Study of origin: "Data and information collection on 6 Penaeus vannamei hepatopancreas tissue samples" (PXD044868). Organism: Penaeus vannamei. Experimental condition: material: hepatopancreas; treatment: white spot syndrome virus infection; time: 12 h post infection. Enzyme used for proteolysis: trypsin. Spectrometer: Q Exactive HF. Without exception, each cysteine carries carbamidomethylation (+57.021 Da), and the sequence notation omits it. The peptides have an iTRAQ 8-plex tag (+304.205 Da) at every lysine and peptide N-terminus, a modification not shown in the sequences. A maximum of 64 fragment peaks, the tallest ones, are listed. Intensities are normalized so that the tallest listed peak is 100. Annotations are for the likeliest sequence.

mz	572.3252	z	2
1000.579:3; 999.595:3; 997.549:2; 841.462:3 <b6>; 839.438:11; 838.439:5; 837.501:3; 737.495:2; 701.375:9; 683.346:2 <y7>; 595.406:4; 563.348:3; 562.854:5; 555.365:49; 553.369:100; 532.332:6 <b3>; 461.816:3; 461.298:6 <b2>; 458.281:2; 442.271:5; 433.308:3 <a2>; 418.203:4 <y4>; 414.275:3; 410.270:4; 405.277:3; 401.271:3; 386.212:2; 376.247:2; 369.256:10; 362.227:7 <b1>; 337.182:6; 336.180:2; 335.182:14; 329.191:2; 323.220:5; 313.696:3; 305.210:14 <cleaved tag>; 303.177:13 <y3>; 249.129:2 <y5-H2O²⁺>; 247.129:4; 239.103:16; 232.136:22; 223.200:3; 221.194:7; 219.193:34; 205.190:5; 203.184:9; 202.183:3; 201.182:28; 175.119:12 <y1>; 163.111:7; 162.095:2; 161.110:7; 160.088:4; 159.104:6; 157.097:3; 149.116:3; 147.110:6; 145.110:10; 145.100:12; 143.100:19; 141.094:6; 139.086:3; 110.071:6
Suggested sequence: GVAPPDGAR
Confidence: 70%